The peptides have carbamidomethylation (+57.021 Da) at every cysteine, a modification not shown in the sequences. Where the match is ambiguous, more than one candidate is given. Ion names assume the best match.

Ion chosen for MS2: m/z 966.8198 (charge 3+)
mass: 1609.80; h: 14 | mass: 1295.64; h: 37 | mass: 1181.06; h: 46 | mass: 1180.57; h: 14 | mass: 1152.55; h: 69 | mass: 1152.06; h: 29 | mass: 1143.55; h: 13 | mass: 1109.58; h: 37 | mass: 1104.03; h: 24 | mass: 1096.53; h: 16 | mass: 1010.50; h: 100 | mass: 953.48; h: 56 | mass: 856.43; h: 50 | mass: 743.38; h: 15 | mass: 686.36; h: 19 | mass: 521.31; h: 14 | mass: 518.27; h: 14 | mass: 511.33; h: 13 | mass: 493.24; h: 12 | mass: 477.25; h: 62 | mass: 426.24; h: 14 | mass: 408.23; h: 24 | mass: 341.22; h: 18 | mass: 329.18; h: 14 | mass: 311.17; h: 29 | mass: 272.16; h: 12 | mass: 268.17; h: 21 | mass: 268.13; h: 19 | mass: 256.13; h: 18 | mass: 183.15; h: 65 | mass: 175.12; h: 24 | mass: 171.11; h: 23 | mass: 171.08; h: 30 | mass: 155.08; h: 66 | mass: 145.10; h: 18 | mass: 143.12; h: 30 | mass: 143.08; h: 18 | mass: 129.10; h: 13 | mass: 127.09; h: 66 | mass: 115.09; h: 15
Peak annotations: {"175.12": "y1", "518.27": "y6", "686.36": "y8", "743.38": "y9", "856.43": "y10", "953.48": "y11", "477.25": "y11 2+", "1010.50": "y12", "1109.58": "y13", "1295.64": "y15", "1609.80": "y18", "1152.06": "y26 2+", "1180.57": "y27 2+", "171.11": "b2", "272.16": "b3", "329.18": "b4", "426.24": "b5", "1143.55": "y26-NH3 2+", "311.17": "b4-H2O", "408.23": "b5-H2O", "521.31": "b6-H2O", "143.12": "a2", "127.09": "int. GP-CO", "143.08": "int. GP[+15.9949]-CO", "155.08": "int. GP", "171.08": "int. GP[+15.9949]", "256.13": "int. TGP", "268.13": "int. P[+15.9949]GP", "268.17": "int. GPI", "493.24": "int. PP[+15.9949]GPAG", "1152.55": "y26 2+ M+1"}
Call: GLTGPIGP[+15.9949]P[+15.9949]GPAGANGEKGEVGPP[+15.9949]GPAGSAGAR (very low, 35%); or GLTGPIGPP[+15.9949]GP[+15.9949]AGANGEKGEVGPP[+15.9949]GPAGSAGAR (very low, 35%)

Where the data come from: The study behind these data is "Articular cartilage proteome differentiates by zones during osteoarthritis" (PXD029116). Sample source (organism): Homo sapiens. Experimental condition: material: articular cartilage; extract: superficial zone. The protease here was trypsin. Spectra were acquired on Q Exactive.